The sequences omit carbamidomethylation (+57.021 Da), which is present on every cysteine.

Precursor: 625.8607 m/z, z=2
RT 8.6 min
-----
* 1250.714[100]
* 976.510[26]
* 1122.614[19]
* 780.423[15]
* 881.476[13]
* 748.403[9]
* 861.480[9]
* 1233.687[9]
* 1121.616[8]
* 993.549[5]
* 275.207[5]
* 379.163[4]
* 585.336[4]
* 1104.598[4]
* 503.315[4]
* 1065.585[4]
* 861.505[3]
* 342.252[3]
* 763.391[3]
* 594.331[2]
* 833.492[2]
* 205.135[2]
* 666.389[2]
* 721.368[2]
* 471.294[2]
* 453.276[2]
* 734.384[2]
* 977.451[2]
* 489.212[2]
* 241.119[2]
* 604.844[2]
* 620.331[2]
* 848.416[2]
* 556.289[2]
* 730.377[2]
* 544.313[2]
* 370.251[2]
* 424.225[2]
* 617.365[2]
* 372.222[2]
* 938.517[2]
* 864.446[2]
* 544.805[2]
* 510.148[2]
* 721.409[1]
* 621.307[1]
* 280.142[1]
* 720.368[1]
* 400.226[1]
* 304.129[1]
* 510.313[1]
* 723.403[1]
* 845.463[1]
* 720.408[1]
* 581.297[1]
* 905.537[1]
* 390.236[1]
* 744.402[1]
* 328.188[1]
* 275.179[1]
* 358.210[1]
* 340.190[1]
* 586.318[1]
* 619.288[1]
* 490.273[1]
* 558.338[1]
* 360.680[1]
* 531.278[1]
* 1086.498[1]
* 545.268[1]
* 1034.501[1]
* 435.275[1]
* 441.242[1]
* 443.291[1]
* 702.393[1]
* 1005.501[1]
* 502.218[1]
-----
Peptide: KGALTGGYIDKK (confidence 99%)
Molecular formula: C56H95N15O17
Calculated mass: 1249.7030 Da
Precursor error: +3.0 ppm
Intensity explained: 73%
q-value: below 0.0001
Residues whose order the peaks leave open: A3-L4
Fragment annotation: 275.207 is y_2; 342.252 is a_4; 370.251 is b_4; 372.222 is y_3-18; 379.163 is internal TGGY; 390.236 is y_3; 441.242 is y_8^2+; 453.276 is b_5-18; 471.294 is b_5; 503.315 is y_4; 510.313 is b_6-18; 585.336 is b_7; 666.389 is y_5; 720.408 is a_8; 723.403 is y_6; 730.377 is b_8-18; 748.403 is b_8; 763.391 is y_7-17; 780.423 is y_7; 833.492 is a_9; 861.480 is b_9; 864.446 is y_8-17; 881.476 is y_8; 976.510 is b_10; 1065.585 is y_10; 1104.598 is b_11; 1122.614 is y_11; 1250.714 is precursor

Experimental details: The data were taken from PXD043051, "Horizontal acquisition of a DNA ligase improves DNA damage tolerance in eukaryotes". In terms of species, the sample is from Adineta vaga. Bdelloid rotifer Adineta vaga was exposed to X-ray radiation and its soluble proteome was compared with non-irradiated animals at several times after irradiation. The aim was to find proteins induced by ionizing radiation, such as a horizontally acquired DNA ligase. Experimental condition: material: whole animal soluble protein extract. Proteins were subjected to digestion with trypsin. Which instrument? timsTOF Pro.